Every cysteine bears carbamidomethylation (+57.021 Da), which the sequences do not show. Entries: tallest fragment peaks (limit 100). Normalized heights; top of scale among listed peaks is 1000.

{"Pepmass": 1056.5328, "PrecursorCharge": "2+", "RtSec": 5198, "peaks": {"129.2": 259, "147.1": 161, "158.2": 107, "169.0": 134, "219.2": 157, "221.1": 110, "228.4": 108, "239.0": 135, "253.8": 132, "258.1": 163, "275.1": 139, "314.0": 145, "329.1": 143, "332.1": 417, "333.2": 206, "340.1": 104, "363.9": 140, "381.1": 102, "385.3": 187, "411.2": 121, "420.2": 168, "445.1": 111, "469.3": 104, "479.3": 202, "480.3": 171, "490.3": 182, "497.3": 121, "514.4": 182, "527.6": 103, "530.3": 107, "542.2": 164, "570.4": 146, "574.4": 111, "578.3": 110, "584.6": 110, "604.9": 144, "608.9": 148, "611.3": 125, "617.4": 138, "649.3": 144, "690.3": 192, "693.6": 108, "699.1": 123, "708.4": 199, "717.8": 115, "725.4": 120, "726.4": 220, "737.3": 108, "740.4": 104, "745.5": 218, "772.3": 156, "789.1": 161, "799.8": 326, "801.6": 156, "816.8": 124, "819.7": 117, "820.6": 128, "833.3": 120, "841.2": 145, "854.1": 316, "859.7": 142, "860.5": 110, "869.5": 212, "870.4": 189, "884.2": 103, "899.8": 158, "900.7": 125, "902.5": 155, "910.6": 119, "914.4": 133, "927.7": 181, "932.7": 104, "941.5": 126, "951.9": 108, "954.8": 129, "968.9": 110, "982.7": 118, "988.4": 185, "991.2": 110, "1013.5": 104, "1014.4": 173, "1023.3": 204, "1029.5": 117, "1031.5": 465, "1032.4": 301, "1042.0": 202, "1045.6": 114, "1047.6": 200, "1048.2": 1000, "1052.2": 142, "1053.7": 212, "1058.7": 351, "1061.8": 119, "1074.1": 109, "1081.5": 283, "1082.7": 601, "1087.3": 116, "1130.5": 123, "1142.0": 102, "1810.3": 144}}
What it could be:
- IRNGELGELVGFTSCFGQK - 0.99
PTMs: only the fixed ones; Error: +1.9 ppm; Matched intensity: 24%; Observed mass: 2111.051 Da
Labelled peaks:
m/z 129.2: y1-H2O+
m/z 147.1: y1+
m/z 258.1: y2-NH3+
m/z 275.1: y2+
m/z 332.1: y3+
m/z 479.3: y4+
m/z 542.2: a5+
m/z 570.4: b5+
m/z 726.4: y6+
m/z 740.4: b7+
m/z 869.5: b8+
m/z 982.7: b9+
m/z 1014.4: y9-NH3+
m/z 1031.5: y9+
m/z 1032.4: y9+ M+1
m/z 1047.6: p-H2O++
m/z 1053.7: a10+
m/z 1081.5: b10+
m/z 1130.5: y10+

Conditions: Species listed for the study: Rhizobium sp. Leaf68 and Sphingomonas sp. Leaf257. Cell pellets lysed in urea with sonication, reduced, alkylated, trypsin digested, C18 desalted; analysed by nanoUPLC on Orbitrap Fusion Tribrid, 3% ACN/0.1% FA resolubilization. The proteins underwent trypsin digestion. Note that the data were acquired on Orbitrap Fusion with HCD fragmentation. Low-resolution MS/MS; allow 0.5 m/z on fragment masses.